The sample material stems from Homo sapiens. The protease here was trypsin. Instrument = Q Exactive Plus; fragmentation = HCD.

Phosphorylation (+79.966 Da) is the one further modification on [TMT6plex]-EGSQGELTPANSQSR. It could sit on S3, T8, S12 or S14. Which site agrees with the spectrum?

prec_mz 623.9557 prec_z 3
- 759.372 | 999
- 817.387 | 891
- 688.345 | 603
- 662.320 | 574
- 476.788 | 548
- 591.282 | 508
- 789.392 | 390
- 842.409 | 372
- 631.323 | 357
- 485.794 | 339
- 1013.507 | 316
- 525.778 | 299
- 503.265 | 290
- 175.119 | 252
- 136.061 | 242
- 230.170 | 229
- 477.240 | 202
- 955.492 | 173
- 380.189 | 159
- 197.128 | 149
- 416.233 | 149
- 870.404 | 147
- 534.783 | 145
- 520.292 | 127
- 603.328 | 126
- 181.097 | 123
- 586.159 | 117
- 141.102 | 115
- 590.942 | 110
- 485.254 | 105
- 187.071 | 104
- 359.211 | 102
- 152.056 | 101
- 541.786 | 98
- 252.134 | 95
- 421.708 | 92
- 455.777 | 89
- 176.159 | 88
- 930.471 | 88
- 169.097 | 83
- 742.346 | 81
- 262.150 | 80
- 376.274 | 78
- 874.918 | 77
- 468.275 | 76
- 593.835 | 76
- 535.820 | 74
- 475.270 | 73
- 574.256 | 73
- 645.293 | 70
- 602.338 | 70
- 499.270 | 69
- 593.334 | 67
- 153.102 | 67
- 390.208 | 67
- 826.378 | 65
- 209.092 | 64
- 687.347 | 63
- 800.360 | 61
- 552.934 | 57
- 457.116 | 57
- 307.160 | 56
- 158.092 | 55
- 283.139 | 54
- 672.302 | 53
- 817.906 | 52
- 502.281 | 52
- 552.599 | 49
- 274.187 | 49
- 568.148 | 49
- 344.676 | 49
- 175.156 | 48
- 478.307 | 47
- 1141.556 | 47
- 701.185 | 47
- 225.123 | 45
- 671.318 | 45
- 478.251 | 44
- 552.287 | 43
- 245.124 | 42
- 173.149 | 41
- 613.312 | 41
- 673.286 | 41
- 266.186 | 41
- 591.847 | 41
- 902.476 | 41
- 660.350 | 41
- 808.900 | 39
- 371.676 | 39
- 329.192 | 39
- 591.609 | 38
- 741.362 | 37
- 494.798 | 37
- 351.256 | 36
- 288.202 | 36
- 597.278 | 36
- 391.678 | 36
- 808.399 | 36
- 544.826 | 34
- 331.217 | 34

The location is T8: [TMT6plex]-EGSQGELT[Phospho]PANSQSR. The assignment to T8 agrees with y5 at 591.282, y6 at 662.320 and y7 at 759.372, while the assignment to S12 does not. When tested against b4 at 631.323, b5 at 688.345 and b6 at 817.387, the placement at T8 holds and the placement at S3 does not. Ion(s) y5 at 591.282, y6 at 662.320 and y7 at 759.372: match for T8, no match for S14.

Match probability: 0.99
Annotation:
759.372 y7
817.387 b6
688.345 b5
662.320 y6
591.282 y5
789.392 a6
842.409 y8-H3PO4
631.323 b4
1013.507 b8-H3PO4
503.265 b3
175.119 y1
230.170 tag ion
477.240 y4
955.492 y9-H3PO4
380.189 y7(2+)
416.233 b2
603.328 a4
141.102 internal PA-CO
485.254 b3-H2O
187.071 internal GE
359.211 b1
421.708 y8-H3PO4(2+)
930.471 b7
169.097 internal PA
742.346 y7-NH3
262.150 y2
475.270 a3
574.256 y5-NH3
645.293 y6-NH3
390.208 y3
800.360 b6-NH3
158.092 y1-NH3
283.139 internal PAN
1141.556 y11-H3PO4
671.318 b5-NH3
478.251 y9-H3PO4(2+)
245.124 y2-NH3
613.312 b4-H2O
902.476 a7
660.350 a5
371.676 y7-NH3(2+)
741.362 y7-H2O
331.217 a1